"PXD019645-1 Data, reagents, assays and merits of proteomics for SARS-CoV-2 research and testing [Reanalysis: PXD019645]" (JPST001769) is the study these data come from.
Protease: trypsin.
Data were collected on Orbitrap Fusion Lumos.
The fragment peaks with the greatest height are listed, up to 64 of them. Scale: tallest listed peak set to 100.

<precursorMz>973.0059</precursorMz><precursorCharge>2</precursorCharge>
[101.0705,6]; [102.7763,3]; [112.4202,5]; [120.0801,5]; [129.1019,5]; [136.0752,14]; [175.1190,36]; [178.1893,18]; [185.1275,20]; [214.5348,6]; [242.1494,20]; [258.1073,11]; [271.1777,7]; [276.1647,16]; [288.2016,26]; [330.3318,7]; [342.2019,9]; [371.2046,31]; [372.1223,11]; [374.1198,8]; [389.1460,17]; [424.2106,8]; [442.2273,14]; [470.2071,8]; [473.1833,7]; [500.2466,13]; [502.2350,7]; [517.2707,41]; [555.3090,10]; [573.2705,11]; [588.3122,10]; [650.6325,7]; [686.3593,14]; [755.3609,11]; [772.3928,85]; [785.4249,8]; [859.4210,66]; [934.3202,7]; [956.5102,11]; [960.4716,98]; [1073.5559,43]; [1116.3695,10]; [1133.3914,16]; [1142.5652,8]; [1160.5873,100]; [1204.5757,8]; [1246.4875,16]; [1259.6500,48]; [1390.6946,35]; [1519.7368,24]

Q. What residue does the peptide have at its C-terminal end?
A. Arginine, written R.

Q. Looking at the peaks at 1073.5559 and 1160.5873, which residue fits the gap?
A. Gap 87.0314: serine (S), residue mass 87.0320.

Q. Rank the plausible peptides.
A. {"LAIQEMVSLTSPSAPASSR": "99%"}

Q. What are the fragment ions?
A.
101.0705 → imm(Q)
175.1190 → y1
185.1275 → b2
242.1494 → internal IQ
258.1073 → internal QE
389.1460 → internal QEM
442.2273 → internal AIQE
500.2466 → y5-NH3
502.2350 → internal IQEM
517.2707 → y5
555.3090 → b5
588.3122 → y6
686.3593 → b6
755.3609 → y8-NH3
772.3928 → y8
785.4249 → b7
859.4210 → y9
960.4716 → y10
1073.5559 → y11
1142.5652 → y12-H2O
1160.5873 → y12
1259.6500 → y13
1390.6946 → y14
1519.7368 → y15

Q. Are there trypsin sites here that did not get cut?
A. No missed cleavages.

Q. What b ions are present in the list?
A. b2, b5, b6 and b7.